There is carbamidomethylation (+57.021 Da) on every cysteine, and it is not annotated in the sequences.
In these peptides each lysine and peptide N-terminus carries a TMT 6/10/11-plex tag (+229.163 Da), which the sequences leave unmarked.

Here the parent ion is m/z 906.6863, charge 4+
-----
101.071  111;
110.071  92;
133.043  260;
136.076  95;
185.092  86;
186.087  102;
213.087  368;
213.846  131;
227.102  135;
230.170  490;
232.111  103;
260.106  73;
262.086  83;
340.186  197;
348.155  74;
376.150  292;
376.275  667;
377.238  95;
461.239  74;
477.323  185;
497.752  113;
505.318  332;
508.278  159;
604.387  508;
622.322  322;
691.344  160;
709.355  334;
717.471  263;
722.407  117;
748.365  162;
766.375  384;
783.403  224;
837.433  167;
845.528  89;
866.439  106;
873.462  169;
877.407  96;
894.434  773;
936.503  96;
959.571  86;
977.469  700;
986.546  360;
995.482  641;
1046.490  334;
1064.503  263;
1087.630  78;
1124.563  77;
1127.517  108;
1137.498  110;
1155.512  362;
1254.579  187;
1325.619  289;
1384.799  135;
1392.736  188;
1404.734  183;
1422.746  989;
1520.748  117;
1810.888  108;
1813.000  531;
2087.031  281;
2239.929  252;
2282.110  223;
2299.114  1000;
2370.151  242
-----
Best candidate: FMNSGQTCVAPDYILCDPSIQNQIVEK with a calcium ion in place of two protons (+37.947 Da); the site is not settled [0.90]
Organism: Homo sapiens
Fragment ions:
* 101.071 = immonium Q
* 133.043 = immonium C(cam)
* 136.076 = immonium Y
* 185.092 = int(PS)
* 186.087 = int(GQ)
* 213.087 = int(PD)
* 230.170 = cleaved tag
* 232.111 = int(CV-CO)
* 260.106 = int(CV)
* 262.086 = int(TC)
* 376.150 = int(PDY)
* 376.275 = y(1)
* 377.238 = b(1)
* 505.318 = y(2)
* 508.278 = b(2)
* 604.387 = y(3)
* 622.322 = b(3)
* 691.344 = b(4)-H2O
* 709.355 = b(4)
* 717.471 = y(4)
* 748.365 = b(5)-H2O
* 766.375 = b(5)
* 845.528 = y(5)
* 866.439 = a(6)
* 877.407 = b(6)-NH3
* 894.434 = b(6)
* 959.571 = y(6)
* 977.469 = b(7)-H2O
* 995.482 = b(7)
* 1087.630 = y(7)
* 1127.517 = a(8)
* 1137.498 = b(8)-H2O
* 1155.512 = b(8)
* 1254.579 = b(9)
* 1325.619 = b(10)
* 1384.799 = y(10)
* 1520.748 = y(11)-NH3
* 1810.888 = y(13)
* 2087.031 = y(15)
* 2239.929 = b(17)
* 2299.114 = y(17)
* 2370.151 = y(18)

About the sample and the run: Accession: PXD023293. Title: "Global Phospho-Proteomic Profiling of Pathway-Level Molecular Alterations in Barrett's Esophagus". Material from Homo sapiens was analysed. Experimental condition: material: esophageal biopsy; multiplexed: Barrett's esophagus, paired adjacent normal and non-Barrett's control biopsies. Enzymatic digestion was performed using trypsin. Measurements were performed with Q Exactive HF-X as the instrument. Charge deconvolution was applied to those fragments whose charge was readable.